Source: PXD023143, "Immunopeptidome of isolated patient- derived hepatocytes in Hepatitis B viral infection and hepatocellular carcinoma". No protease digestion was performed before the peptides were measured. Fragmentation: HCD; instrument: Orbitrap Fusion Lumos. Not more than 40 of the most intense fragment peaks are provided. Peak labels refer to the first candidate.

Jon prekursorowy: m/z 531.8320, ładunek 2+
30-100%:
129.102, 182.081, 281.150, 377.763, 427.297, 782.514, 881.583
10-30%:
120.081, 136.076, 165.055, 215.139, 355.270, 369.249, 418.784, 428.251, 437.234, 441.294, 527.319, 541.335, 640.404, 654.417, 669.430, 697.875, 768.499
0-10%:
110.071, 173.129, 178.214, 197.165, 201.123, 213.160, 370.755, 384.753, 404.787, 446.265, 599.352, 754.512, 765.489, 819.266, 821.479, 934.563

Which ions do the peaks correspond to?
y_1 182.081, y_2 281.150, y_7 821.479, y_8 934.563, b_3 355.270, b_6 669.430, b_7 782.514, b_8 881.583, b_8²⁺ 441.294, b_7-NH3 765.489, internal IV 213.160, internal LKDA 428.251, imm. Y 136.076

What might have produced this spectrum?
KLLKDAIVY - 99%

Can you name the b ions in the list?
b3, b6, b7 and b8.

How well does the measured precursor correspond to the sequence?
With a calculated m/z of 531.8315, the error comes to +0.9 ppm.